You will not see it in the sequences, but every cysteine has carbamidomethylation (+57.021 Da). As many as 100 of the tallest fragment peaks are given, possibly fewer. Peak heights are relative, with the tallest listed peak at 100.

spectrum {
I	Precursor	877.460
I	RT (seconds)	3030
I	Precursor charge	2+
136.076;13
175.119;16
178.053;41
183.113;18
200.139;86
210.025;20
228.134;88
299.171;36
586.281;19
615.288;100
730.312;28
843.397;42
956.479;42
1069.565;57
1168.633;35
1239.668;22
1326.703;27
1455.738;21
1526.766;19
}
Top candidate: NLAESAVLLLDGYYGR
Confidence: confident, 99%
Also possible: n/a
Modified residues: none; Formula: C79H124N20O25; Monoisotopic mass: 1752.9046 Da; Explained intensity: 86%; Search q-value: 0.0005; Neutral mass: 1752.905 Da; Stretches of unproven order: N1-L2, G12-G15
Fragment annotation: 136.08 = imm. Y | 175.12 = y1 | 200.14 = a2 | 228.13 = b2 | 299.17 = b3 | 586.28 = b6 | 615.29 = y5 | 730.31 = y6 | 843.40 = y7 | 956.48 = y8 | 1069.57 = y9 | 1168.63 = y10 | 1239.67 = y11 | 1326.70 = y12 | 1455.74 = y13

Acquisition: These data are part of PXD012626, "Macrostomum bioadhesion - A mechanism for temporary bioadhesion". Sample species: Macrostomum lignano. Sample details: strain: DV1; material: adhesive footprints. Digestion of the proteins employed trypsin. These are HCD spectra acquired on Q Exactive.